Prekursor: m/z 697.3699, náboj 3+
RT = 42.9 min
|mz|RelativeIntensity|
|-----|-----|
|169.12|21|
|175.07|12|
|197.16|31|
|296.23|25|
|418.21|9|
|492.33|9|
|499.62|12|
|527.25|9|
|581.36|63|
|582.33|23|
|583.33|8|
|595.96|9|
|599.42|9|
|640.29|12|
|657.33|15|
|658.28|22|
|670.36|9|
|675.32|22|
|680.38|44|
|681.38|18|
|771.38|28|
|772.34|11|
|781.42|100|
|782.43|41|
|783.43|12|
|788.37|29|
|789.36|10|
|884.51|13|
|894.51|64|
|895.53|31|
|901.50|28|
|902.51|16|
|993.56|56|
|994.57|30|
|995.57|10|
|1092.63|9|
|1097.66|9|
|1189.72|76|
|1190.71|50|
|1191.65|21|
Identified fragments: 781.42 (y6), 1189.72 (y10), 894.51 (y7), 581.36 (y4), 993.56 (y8), 1190.71 (y10 iso1), 680.38 (y5), 782.43 (y6 iso1), 895.53 (y7 iso1), 994.57 (y8 iso1), 788.37 (b8), 771.38 (b8-NH3), 901.50 (b9), 582.33 (y4 iso1), 675.32 (b7), 658.28 (b7-NH3), 681.38 (y5 iso1), 657.33 (b7-H2O), 884.51 (b9-NH3), 499.62 (b10++), 175.07 (y1), 772.34 (b8-NH3 iso1), 789.36 (b8 iso1), 1097.66 (b11), 527.25 (b6-NH3), 1092.63 (y9), 418.21 (y3)
Proposed peptide: TANEAGMIIPVVITVYQDR
Certainty: 99%
Calculated monoisotopic mass: 2089.0878 Da
Mass error: +0.0 ppm
Matched intensity: 81%
Bond coverage: 11 of 18
Neutral mass: 2089.088 Da

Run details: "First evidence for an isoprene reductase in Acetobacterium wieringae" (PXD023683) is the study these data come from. The sample: organism: enrichment culture (Acetobacterium wieringae and Comamonas sp.); material: cells; medium: H2/bicarbonate minimal medium; treatment: no isoprene; time: 10 days. Digestion of the proteins employed trypsin. How were the spectra acquired? On Orbitrap Fusion Lumos, using HCD. MS2 resolution: low (0.5 m/z tolerance).